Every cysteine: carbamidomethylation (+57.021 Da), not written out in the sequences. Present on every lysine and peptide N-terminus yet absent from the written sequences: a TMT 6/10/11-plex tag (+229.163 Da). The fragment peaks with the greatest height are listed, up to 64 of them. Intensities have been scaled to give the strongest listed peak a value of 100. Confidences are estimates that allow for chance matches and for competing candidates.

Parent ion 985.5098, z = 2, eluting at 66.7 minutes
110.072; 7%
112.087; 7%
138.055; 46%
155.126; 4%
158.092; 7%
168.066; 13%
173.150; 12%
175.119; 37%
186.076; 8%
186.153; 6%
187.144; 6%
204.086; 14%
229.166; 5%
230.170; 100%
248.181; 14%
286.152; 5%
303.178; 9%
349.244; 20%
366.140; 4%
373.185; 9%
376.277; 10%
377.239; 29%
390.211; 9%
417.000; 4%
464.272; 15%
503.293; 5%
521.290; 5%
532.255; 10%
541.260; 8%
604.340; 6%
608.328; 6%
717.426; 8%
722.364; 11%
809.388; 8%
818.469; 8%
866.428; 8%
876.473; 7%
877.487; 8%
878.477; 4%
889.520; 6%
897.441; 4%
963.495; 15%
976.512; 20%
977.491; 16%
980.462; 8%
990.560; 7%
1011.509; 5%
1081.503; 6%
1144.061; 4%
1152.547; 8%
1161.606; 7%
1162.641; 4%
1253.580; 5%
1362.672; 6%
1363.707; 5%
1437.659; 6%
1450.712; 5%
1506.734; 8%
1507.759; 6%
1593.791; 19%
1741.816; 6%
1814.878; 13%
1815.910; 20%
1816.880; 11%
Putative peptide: FSGSNSGNTATLTISGAR, 99%
Molecular formula: C79[13C]4H137N24[15N]O30
Precursor mass error: -0.9 ppm
Share of listed intensity explained: 58%
Backbone bonds with an ion: 16 of 17
Identified fragments:
* 112.087 = Imm-R-17
* 158.092 = y1-17
* 175.119 = y1
* 230.170 = tag ion
* 286.152 = y3-17
* 303.178 = y3
* 349.244 = a1
* 373.185 = y4-17
* 377.239 = b1
* 390.211 = y4
* 464.272 = b2
* 503.293 = y5
* 521.290 = b3
* 604.340 = y6
* 608.328 = b4
* 717.426 = y7
* 722.364 = b5
* 809.388 = b6
* 818.469 = y8
* 866.428 = b7
* 889.520 = y9
* 976.512 = prec-18^2+
* 980.462 = b8
* 990.560 = y10
* 1081.503 = b9
* 1152.547 = b10
* 1161.606 = y12
* 1253.580 = b11
* 1362.672 = y14
* 1450.712 = b13-17
* 1506.734 = y16
* 1593.791 = y17

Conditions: Origin (species): Canis lupus familiaris. Sample conditions: material: cerebrospinal fluid; multiplexed groups: intervertebral disc herniation and healthy control, with pooled internal standard. The digestion used trypsin. The instrument was Q Exactive Plus.